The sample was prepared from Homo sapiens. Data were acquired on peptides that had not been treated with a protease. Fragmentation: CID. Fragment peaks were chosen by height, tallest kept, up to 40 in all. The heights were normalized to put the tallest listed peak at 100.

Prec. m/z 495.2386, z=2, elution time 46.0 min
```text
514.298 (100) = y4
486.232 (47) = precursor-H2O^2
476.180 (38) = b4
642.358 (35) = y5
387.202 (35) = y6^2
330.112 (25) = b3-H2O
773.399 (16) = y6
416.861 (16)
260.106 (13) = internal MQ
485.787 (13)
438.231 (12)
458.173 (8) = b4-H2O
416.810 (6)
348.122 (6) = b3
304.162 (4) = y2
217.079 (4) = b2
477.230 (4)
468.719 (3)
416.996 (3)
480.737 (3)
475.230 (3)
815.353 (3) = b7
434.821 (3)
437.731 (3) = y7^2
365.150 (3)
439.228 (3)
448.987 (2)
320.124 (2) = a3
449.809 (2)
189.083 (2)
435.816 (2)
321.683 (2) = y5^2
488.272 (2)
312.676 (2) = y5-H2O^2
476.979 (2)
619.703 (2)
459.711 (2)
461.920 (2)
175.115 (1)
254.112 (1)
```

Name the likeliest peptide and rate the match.
#1 DTMQPIER (prob. 99%)

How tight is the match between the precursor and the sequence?
Theoretical m/z 495.2397; mass error -2.2 ppm.